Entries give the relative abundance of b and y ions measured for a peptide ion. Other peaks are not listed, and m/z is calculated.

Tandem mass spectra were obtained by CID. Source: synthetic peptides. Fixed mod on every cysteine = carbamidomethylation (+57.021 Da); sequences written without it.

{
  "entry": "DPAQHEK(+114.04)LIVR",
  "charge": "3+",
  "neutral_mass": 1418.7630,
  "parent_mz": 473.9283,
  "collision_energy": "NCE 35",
  "mz": [213.087, 274.187, 284.124, 371.750, 387.271, 412.183, 460.715, 500.355, 504.801, 517.257, 549.242, 568.830, 573.799, 604.349, 652.875, 742.493],
  "int": [0.10, 0.10, 0.17, 0.10, 0.30, 0.07, 0.23, 0.30, 0.40, 0.13, 0.07, 0.33, 0.03, 1.00, 0.23, 0.03],
  "annotation": ["b2", "y2", "b3", "y5^2", "y3", "b4", "b7^2", "y4", "y7^2", "b8^2", "b5", "y8^2", "b9^2", "y9^2", "y10^2", "y5"]
}

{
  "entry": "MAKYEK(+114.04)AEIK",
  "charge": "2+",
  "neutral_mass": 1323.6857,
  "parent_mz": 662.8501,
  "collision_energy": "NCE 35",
  "mz": [203.085, 260.197, 331.180, 389.239, 460.277, 494.243, 497.764, 533.255, 561.811, 589.797, 597.330, 623.286, 702.414, 831.457, 865.424, 936.461, 994.520, 1065.503, 1122.615, 1178.587, 1193.652],
  "int": [0.01, 0.26, 0.09, 0.05, 0.13, 0.31, 0.02, 0.05, 1.00, 0.09, 0.36, 0.18, 0.34, 0.55, 0.13, 0.10, 0.99, 0.46, 0.11, 0.29, 0.05],
  "annotation": ["b2", "y2", "b3", "y3", "y4", "b4", "y7^2", "b8^2", "y8^2", "b9^2", "y9^2", "b5", "y5", "y6", "b6", "b7", "y7", "b8", "y8", "b9", "y9"]
}

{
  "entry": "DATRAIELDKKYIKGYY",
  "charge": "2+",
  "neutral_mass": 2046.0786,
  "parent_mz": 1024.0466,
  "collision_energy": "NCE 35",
  "mz": [444.220, 515.257, 530.261, 531.803, 621.346, 628.341, 643.345, 645.858, 702.878, 757.384, 759.420, 806.408, 823.467, 851.978, 870.468, 880.491, 931.015, 933.510, 934.503, 966.533, 985.495, 1062.598, 1113.590, 1177.625, 1241.685, 1290.709, 1404.748, 1419.752, 1517.832, 1603.873],
  "int": [0.03, 0.03, 0.17, 0.03, 0.04, 0.07, 0.09, 0.01, 0.11, 0.20, 0.40, 0.13, 0.49, 0.17, 0.18, 0.01, 0.02, 0.58, 0.43, 0.49, 1.00, 0.46, 0.17, 0.05, 0.25, 0.09, 0.10, 0.03, 0.21, 0.02],
  "annotation": ["b4", "b5", "y4", "y8^2", "b11^2", "b6", "y5", "y10^2", "b12^2", "b7", "b13^2", "y6", "b14^2", "b15^2", "b8", "y14^2", "y15^2", "b16^2", "y7", "y16^2", "b9", "y8", "b10", "y9", "b11", "y10", "b12", "y11", "b13", "y13"]
}

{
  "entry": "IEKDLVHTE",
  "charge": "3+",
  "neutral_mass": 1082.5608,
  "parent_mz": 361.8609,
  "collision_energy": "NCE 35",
  "mz": [148.060, 243.134, 249.108, 299.663, 349.708, 357.177, 386.167, 418.237, 421.224, 468.761, 485.235, 486.256, 598.320, 599.340, 713.346],
  "int": [0.05, 0.17, 0.10, 0.08, 0.22, 0.04, 0.08, 0.09, 0.23, 0.13, 1.00, 0.49, 0.03, 0.01, 0.03],
  "annotation": ["y1", "b2", "y2", "y5^2", "b6^2", "y6^2", "y3", "b7^2", "y7^2", "b8^2", "y4", "b4", "y5", "b5", "y6"]
}

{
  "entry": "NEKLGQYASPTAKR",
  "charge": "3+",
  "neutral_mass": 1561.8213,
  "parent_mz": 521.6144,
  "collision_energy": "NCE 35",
  "mz": [175.119, 186.598, 244.093, 286.679, 303.214, 330.195, 335.680, 365.714, 372.188, 374.251, 417.211, 447.246, 452.730, 475.299, 485.272, 496.246, 511.275, 539.786, 542.293, 572.352, 596.328, 659.383, 660.375, 670.352, 694.862, 724.896, 730.421, 833.415, 893.484, 904.452, 991.484],
  "int": [0.04, 0.02, 0.09, 0.32, 0.03, 0.24, 0.02, 0.06, 0.05, 0.07, 0.18, 0.13, 0.12, 0.15, 0.14, 0.12, 0.03, 0.28, 0.02, 1.00, 0.45, 0.68, 0.95, 0.15, 0.01, 0.12, 0.20, 0.09, 0.05, 0.08, 0.08],
  "annotation": ["y1", "b3^2", "b2", "y5^2", "y2", "y6^2", "b6^2", "y7^2", "b3", "y3", "b7^2", "y8^2", "b8^2", "y4", "b4", "b9^2", "y9^2", "y10^2", "b5", "y5", "y11^2", "y6", "y12^2", "b6", "b13^2", "y13^2", "y7", "b7", "y8", "b8", "b9"]
}

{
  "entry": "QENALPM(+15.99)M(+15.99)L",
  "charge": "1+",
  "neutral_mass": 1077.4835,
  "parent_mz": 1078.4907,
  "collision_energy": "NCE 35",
  "mz": [426.173, 523.225, 556.273, 636.310, 707.347, 800.361, 821.390, 947.396],
  "int": [0.02, 1.00, 0.01, 0.07, 0.01, 0.01, 0.03, 0.03],
  "annotation": ["y3", "y4", "b5", "y5", "y6", "b7", "y7", "b8"]
}